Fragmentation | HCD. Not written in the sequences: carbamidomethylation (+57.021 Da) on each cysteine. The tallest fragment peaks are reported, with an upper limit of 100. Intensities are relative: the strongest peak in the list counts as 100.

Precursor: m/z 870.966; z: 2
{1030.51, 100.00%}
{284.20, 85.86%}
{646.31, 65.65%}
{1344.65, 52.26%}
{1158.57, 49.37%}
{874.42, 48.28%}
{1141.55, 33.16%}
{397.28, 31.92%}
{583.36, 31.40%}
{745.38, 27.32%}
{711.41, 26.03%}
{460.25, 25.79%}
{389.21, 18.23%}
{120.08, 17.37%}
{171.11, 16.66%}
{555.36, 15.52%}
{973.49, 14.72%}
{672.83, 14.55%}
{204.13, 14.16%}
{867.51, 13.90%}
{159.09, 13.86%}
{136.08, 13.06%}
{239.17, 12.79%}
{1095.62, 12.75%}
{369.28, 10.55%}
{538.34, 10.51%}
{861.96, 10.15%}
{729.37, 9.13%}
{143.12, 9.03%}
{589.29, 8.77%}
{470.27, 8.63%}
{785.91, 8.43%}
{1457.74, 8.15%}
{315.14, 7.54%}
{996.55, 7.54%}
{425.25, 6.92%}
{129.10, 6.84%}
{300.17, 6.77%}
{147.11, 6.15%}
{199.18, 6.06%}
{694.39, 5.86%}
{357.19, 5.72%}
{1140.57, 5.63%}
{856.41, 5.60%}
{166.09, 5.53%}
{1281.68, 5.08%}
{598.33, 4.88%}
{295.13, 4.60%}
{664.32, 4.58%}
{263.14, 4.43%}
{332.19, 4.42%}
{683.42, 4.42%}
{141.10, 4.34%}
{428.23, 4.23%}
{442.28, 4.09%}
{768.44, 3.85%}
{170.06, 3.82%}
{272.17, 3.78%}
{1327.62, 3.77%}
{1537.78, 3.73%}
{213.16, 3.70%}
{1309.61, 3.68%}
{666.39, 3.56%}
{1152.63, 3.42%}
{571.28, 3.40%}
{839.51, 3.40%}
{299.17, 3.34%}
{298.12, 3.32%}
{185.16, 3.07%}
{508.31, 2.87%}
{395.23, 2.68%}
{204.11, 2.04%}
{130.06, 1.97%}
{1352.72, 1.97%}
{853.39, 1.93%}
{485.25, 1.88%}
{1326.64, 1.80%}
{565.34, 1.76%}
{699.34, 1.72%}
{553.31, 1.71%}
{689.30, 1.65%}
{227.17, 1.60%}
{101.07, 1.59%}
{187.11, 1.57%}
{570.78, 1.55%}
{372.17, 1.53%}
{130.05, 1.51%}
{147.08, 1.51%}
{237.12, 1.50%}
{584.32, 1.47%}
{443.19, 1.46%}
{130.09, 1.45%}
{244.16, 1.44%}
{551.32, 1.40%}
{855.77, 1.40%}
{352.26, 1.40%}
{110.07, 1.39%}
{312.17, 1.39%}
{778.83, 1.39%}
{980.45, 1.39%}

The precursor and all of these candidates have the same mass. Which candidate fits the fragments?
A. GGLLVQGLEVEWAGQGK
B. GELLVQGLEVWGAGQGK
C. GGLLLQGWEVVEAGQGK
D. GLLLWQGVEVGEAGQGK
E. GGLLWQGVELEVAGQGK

D = GLLLWQGVEVGEAGQGK.

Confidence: 0.99
Matched peaks: [(101.07, "Imm-Q"), (129.10, "y1-H2O"), (130.09, "y1-NH3"), (143.12, "a2"), (147.11, "y1"), (159.09, "Imm-W"), (171.11, "b2"), (187.11, "y2-NH3"), (199.18, "LL-CO internal"), (204.13, "y2"), (227.17, "LL internal"), (272.17, "LW-CO internal"), (284.20, "b3"), (300.17, "LW internal"), (315.14, "WQ internal"), (332.19, "y3"), (369.28, "a4"), (372.17, "WQG internal"), (389.21, "y4"), (397.28, "b4"), (428.23, "LWQ internal"), (460.25, "y5"), (485.25, "LWQG internal"), (555.36, "a5"), (570.78, "y12-H2O(2+)"), (571.28, "y6-H2O"), (583.36, "b5"), (589.29, "y6"), (646.31, "y7"), (664.32, "y13-NH3(2+)"), (672.83, "y13(2+)"), (683.42, "a6"), (694.39, "b6-NH3"), (711.41, "b6"), (729.37, "y14(2+)"), (745.38, "y8"), (768.44, "b7"), (785.91, "y15(2+)"), (839.51, "a8"), (856.41, "y9-H2O"), (861.96, "p-H2O(2+)"), (867.51, "b8"), (874.42, "y9"), (973.49, "y10"), (996.55, "b9"), (1030.51, "y11"), (1095.62, "b10"), (1140.57, "y12-H2O"), (1141.55, "y12-NH3"), (1152.63, "b11"), (1158.57, "y12"), (1281.68, "b12"), (1326.64, "y13-H2O"), (1327.62, "y13-NH3"), (1344.65, "y13"), (1352.72, "b13"), (1457.74, "y14"), (1537.78, "b15")]